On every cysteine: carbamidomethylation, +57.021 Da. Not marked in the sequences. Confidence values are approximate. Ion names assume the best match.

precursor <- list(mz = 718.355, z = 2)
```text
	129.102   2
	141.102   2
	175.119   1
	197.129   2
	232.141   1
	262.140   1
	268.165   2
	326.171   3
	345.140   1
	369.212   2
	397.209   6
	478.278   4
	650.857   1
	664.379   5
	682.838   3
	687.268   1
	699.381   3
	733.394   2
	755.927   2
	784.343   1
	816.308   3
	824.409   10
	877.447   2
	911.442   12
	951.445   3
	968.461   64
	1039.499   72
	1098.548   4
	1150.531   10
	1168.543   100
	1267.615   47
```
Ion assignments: y1+ at 175.119 | y2+ at 232.141 | y4+ at 478.278 | y6+ at 664.379 | y7+ at 824.409 | y8+ at 911.442 | y9+ at 968.461 | y10+ at 1039.499 | y11+ at 1168.543 | y12+ at 1267.615 | y13++ at 682.838 | b3+ at 268.165 | b4+ at 397.209 | y9-NH3+ at 951.445 | y11-H2O+ at 1150.531 | a2+ at 141.102 | a4+ at 369.212 | internal-PV at 197.129 | internal-PVE at 326.171 | internal-EAGS at 345.140
Putative peptide: APVEAGSCSVFVGR 99%
Modifications: only the fixed ones
Chemical formula: C61H98N18O20S
Matched intensity: 94%
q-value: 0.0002
Precursor neutral mass: 1434.695 Da
Residues whose order the peaks leave open: S9-V10, F11-V12

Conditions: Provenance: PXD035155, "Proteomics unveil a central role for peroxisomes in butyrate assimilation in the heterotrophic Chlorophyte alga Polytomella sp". Source organism: Polytomella sp. SAG 198.80. The sample: strain: SAG 198.80; material: cells; medium: HBP medium with butyrate (1 gC/L); time: exponential growth phase. Protein cleavage by trypsin. Acquisition instrument: Q Exactive HF.